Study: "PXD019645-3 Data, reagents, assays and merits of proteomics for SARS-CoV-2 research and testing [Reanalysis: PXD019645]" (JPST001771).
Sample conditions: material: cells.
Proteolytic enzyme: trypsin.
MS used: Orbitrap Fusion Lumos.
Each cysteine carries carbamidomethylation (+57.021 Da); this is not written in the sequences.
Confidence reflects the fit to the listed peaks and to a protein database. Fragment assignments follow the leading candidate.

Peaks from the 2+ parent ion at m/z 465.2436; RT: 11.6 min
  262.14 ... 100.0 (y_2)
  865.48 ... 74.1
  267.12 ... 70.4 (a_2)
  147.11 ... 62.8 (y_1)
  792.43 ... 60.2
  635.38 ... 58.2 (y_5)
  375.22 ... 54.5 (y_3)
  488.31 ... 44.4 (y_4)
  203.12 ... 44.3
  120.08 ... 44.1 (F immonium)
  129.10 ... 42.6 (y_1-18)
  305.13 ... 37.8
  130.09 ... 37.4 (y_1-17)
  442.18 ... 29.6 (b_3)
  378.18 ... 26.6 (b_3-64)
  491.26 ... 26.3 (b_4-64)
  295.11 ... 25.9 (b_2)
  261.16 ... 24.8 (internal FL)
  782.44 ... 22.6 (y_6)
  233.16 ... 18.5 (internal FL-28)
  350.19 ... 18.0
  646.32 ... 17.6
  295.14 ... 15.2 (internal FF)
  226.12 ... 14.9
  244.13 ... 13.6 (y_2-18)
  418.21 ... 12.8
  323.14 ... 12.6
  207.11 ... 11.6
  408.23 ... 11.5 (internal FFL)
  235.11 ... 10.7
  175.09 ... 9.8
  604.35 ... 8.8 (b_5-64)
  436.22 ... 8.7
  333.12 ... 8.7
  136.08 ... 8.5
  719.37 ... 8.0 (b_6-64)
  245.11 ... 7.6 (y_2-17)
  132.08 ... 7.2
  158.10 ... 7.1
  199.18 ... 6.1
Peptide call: M[+15.9949]FFLIDK
Match confidence: 99%
Molecular formula: C45H68N8O11S | Theoretical neutral mass: 928.4728 Da | Explained intensity: 67% | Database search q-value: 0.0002 | Measured neutral mass: 928.473 Da